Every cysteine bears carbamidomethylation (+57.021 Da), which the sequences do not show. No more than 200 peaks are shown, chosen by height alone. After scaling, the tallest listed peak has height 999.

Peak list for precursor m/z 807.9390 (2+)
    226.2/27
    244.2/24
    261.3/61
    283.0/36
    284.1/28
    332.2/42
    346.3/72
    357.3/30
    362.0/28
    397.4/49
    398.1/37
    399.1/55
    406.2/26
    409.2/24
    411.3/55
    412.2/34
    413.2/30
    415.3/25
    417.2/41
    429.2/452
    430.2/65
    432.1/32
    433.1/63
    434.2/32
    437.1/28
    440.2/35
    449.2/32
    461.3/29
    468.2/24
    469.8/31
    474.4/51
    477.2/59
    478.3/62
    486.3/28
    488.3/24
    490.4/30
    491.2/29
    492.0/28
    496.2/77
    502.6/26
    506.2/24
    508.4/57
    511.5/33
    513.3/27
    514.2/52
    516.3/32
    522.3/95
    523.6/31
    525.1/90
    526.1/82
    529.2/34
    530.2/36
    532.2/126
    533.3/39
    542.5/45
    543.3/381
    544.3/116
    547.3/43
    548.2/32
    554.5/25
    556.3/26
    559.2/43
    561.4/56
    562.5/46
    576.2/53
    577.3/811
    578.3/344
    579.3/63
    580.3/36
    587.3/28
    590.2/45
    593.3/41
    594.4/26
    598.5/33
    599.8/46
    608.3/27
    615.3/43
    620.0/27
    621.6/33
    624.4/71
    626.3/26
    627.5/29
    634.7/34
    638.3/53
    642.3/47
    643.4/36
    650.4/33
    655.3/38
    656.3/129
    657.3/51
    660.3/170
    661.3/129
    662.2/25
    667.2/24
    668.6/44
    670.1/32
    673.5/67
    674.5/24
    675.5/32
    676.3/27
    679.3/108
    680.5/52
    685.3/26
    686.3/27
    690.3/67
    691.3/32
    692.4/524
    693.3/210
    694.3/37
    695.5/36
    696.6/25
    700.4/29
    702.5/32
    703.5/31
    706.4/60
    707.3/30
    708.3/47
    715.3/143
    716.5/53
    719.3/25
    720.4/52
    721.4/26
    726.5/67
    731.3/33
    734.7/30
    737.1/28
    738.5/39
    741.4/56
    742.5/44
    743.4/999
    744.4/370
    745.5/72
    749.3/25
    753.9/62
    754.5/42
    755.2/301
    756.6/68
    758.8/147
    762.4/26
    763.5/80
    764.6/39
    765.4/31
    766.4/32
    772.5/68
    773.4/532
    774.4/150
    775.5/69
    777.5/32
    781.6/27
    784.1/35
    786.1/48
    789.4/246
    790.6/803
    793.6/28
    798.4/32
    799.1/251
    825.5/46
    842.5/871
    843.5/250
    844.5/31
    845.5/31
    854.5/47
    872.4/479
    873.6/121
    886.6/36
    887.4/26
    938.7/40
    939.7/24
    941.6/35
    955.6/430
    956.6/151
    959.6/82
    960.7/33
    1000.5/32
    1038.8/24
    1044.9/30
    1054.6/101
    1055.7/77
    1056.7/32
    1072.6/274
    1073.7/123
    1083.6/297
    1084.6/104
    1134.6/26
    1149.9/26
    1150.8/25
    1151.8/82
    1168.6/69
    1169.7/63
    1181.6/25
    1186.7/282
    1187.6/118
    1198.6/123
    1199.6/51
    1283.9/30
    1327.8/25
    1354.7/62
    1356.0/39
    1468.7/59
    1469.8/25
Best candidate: VSTEDKIVSINPANK
Certainty: confident, 99%
Elemental formula: C69H119N19O25
Mass error: +0.6 ppm
Bonds covered: 12 of 14
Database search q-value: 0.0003
Source protein: 1-pyrroline-5-carboxylate dehydrogenase (rocA, A0A7V9ZA40)
Species: Thermaerobacillus caldiproteolyticus
Order not shown by the fragments: V1-T3
Fragment annotation:
332.2  y3
429.2  y4
543.3  y5
656.3  y6
743.4  y7
842.5  y8
955.6  y9
1083.6  y10
1198.6  y11
1327.8  y12
417.2  b4
532.2  b5
660.3  b6
773.4  b7
872.4  b8
959.6  b9
1072.6  b10
1186.7  b11
1354.7  b13
1468.7  b14
411.3  y4-H2O
825.5  y8-NH3
642.3  b6-H2O
854.5  b8-H2O
1054.6  b10-H2O
1168.6  b11-H2O
799.1  prec-H2O++
430.2  y4 13C
533.3  b5 13C
544.3  y5 13C
657.3  y6 13C
744.4  y7 13C
774.4  b7 13C
843.5  y8 13C
873.6  b8 13C
956.6  y9 13C
960.7  b9 13C
1055.7  b10-H2O 13C
1073.7  b10 13C
1084.6  y10 13C
1169.7  b11-H2O 13C
1187.6  b11 13C
1199.6  y11 13C
1469.8  b14 13C

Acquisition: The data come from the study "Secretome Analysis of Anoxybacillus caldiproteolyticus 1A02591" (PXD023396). Material from Thermaerobacillus caldiproteolyticus was analysed. Experimental condition: strain: 1A02591; material: culture supernatant (secretome); medium: casein medium (0.3% casein, 0.2% yeast extract, artificial seawater, pH 7.5); time: 12 h growth at 55°C; extract: TCA/acetone precipitated proteins, trypsin digest; genome: JAEILW000000000. Digestion was done with trypsin. Setup: LTQ Orbitrap Elite, CID. MS2 resolution: low (0.5 m/z tolerance).